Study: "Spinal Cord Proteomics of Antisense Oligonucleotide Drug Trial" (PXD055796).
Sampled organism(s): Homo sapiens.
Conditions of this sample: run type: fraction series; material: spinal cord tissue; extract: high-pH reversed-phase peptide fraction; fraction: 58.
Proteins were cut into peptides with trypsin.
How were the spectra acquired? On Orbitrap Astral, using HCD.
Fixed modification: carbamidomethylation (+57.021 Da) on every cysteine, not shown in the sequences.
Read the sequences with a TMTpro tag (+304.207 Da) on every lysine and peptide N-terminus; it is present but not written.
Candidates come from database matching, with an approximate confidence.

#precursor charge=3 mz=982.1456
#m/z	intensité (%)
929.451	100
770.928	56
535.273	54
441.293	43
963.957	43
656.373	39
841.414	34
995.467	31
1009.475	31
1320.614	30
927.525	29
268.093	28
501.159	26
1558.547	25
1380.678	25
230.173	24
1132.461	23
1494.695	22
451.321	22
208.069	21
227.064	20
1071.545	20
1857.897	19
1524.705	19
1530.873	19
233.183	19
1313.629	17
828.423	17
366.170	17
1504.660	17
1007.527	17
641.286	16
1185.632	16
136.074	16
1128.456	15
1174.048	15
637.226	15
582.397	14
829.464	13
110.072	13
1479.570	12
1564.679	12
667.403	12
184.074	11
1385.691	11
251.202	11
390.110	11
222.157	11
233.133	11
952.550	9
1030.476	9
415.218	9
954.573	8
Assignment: KGSLDSDNDDSDCPYSEK (fairly high)
Mods: only the fixed ones
Calculated mass: 2943.4225 Da
Precursor mass error: -2.6 ppm
Share of listed intensity explained: 34%
From protein: Electrogenic sodium bicarbonate cotransporter 1 (SLC4A4, Q9Y6R1)
Taxon: Homo sapiens
Precursor neutral mass: 2943.415 Da
Peak assignments:
136.074 → imm. Y
441.293 → b3++
451.321 → y1
535.273 → y6-H2O++
656.373 → b7++
667.403 → y3
828.423 → b10++
927.525 → y5
929.451 → b12++
1009.475 → b13++
1174.048 → b16-H2O++
1857.897 → b12